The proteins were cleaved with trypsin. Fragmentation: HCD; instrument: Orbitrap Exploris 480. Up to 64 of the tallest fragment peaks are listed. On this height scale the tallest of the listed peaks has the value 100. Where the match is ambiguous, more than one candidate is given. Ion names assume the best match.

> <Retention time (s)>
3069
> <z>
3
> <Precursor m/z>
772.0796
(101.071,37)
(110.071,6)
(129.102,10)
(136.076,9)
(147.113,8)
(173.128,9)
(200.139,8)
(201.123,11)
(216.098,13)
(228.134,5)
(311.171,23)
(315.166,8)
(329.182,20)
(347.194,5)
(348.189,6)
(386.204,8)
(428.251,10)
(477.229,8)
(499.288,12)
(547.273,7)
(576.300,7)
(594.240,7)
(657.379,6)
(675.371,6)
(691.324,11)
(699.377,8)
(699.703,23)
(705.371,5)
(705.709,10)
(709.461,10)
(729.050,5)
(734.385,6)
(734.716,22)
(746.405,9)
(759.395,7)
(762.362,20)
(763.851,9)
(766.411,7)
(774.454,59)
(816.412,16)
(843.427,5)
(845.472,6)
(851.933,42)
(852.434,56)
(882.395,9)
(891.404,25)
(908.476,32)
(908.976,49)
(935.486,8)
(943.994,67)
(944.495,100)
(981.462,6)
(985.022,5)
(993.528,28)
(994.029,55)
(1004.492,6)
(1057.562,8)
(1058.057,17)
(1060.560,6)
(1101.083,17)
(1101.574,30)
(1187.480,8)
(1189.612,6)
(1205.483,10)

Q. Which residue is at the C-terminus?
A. Lysine (K).

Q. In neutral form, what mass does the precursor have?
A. Subtract 1.00728 from the m/z and multiply the result by 3: 2313.217 Da.

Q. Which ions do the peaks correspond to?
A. 147.113 = y1, 347.194 = y3, 547.273 = y5, 675.371 = y6, 746.405 = y7, 845.472 = y8, 1060.560 = y10, 1189.612 = y11, 759.395 = y14++, 816.412 = y15++, 851.933 = y16++, 908.476 = y17++, 943.994 = y18++, 993.528 = y19++, 1057.562 = y20++, 705.371 = y20+++, 1101.083 = y21++, 734.385 = y21+++, 201.123 = b2, 329.182 = b3, 428.251 = b4, 499.288 = b5, 129.102 = y1-H2O, 843.427 = y16-NH3++, 935.486 = y18-NH3++, 985.022 = y19-NH3++, 311.171 = b3-H2O, 173.128 = a2, 766.411 = p-NH3+++, 315.166 = int SQV, 386.204 = int SQVA, 101.071 = imm. Q, 705.709 = y20+++ M+1, 852.434 = y16++ M+1, 908.976 = y17++ M+1, 944.495 = y18++ M+1, 994.029 = y19++ M+1, 1058.057 = y20++ M+1

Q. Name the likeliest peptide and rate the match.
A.
1) ISQVAIANAEKESQVAKAEAEK (0.99)